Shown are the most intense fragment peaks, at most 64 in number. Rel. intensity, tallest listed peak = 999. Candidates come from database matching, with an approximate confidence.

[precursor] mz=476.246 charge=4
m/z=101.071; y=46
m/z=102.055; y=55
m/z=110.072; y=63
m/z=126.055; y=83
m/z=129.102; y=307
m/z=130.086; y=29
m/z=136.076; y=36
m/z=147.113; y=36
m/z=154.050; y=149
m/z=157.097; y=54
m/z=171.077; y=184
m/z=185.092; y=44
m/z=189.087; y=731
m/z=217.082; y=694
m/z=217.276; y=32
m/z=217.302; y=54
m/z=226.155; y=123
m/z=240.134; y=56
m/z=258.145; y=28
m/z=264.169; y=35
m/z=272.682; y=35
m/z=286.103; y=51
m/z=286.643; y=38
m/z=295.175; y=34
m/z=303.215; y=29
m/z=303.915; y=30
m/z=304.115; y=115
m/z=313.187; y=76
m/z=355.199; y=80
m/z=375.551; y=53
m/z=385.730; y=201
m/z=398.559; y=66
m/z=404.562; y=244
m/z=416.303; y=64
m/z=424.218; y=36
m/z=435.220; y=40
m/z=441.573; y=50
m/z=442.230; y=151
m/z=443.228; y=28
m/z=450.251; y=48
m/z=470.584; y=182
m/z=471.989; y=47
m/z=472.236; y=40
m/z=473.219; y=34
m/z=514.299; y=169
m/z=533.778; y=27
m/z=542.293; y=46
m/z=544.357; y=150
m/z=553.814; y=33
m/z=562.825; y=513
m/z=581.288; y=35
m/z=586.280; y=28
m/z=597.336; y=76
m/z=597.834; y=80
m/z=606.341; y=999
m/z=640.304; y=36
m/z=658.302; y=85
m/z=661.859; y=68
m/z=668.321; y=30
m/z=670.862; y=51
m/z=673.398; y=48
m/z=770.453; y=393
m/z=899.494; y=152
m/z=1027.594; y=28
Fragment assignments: no ion series assigned
Candidates, best first: not identified
A peptide near this m/z would explain some peaks: SESPKEPEQLRK/3 at m/z 476.59, with y1 147.113, b2 217.082, y2 303.215, b3 304.115, y4 544.357, b6 658.302, y5 673.398, y6 770.453, y7 899.494, y8 1027.594

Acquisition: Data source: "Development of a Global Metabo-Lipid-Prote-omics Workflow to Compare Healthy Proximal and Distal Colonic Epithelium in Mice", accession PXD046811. organism=Mus musculus. Recorded for this sample: genotype: wild type; health: healthy. Digestion protease: trypsin. Fragmentation by HCD; spectra measured on Q Exactive HF-X.